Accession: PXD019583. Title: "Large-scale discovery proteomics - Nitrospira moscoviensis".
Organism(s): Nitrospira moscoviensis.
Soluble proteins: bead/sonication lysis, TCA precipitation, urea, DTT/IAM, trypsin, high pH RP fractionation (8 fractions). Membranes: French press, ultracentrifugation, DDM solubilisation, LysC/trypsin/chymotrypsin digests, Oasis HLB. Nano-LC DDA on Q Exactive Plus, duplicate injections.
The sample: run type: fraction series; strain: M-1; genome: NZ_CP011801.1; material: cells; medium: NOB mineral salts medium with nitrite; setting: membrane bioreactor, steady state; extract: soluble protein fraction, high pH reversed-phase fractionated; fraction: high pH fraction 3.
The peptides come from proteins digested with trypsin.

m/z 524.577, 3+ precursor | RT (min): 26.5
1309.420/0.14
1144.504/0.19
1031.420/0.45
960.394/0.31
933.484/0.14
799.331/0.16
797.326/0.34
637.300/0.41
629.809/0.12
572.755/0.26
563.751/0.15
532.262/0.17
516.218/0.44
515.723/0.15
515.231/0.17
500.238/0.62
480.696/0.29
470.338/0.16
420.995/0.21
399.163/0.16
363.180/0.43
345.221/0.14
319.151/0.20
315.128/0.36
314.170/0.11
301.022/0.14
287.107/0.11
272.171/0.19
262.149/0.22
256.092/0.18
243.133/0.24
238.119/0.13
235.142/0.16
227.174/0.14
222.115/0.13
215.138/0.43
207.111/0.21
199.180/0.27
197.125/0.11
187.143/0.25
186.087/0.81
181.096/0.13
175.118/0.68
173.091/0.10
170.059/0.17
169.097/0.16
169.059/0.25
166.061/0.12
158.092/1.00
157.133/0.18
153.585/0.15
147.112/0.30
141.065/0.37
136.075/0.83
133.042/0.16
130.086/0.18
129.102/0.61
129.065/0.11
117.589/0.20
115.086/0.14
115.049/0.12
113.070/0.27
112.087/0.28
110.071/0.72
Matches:
1. NAEIIAYC[Carbamidomethyl]HHGMR: 99%
PTMs: carbamidomethylation on C8; Chemical formula: C66H102N22O19S2; Explained intensity: 61%; Bonds covered: 11 of 12; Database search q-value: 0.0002; Source protein: Putative Thiosulfate sulfurtransferase GlpE (NITMOv2_4164, A0A0K2GI61); Position in protein: 57-69; Neutral mass: 1570.709 Da; Order taken from the database: N1-A2
Labelled peaks:
175.118 y1
153.585 y2^2
363.180 y3
500.238 y4
637.300 y5
319.151 y5^2
797.326 y6
399.163 y6^2
960.394 y7
480.696 y7^2
1031.420 y8
516.218 y8^2
1144.504 y9
572.755 y9^2
186.087 b2
315.128 b3
169.059 b2-17
158.092 a2
199.180 II-28 internal
215.138 EI-28 internal
227.174 II internal
243.133 EI internal
314.170 AEI internal
110.071 Imm-H
112.087 Imm-R-17
133.042 Imm-C(cam)
136.075 Imm-Y